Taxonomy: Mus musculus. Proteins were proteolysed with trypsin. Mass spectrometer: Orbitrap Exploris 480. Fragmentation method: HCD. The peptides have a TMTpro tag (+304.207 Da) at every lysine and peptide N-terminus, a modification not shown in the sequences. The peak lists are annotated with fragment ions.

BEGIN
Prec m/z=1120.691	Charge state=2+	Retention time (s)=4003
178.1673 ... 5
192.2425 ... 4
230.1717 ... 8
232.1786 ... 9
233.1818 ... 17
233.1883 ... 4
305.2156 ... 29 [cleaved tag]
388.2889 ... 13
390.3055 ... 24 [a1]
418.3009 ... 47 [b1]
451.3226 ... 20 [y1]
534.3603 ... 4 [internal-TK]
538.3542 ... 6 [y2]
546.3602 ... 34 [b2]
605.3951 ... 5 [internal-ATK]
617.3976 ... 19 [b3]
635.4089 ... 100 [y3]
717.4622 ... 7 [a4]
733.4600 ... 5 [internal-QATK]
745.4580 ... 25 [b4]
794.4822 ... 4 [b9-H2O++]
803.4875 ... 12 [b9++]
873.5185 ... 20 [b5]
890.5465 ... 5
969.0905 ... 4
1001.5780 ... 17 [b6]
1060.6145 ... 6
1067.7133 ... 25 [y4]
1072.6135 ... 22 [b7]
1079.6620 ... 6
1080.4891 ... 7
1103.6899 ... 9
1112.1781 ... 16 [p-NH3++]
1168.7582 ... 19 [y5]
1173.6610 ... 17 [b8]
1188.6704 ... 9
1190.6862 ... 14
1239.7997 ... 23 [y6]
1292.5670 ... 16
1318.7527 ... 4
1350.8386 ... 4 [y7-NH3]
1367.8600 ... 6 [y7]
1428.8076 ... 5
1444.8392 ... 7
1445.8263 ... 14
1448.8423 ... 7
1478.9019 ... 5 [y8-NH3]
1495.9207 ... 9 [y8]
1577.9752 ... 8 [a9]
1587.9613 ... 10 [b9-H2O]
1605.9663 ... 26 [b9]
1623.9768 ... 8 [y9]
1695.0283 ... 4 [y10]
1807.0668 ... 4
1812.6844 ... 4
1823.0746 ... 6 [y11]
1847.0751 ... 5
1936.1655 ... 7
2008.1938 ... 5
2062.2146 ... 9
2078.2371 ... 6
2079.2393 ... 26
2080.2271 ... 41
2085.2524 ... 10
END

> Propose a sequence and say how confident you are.
IQAQQQATKPSK
Conf.: 99%

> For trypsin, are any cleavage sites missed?
It has none.

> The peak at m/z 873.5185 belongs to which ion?
m/z: 873.5185 | Ion: b5 | Description: the first 5 residues (IQAQQ), charge 1+

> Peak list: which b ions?
b1, b2, b3, b4, b5, b6, b7, b8 and b9.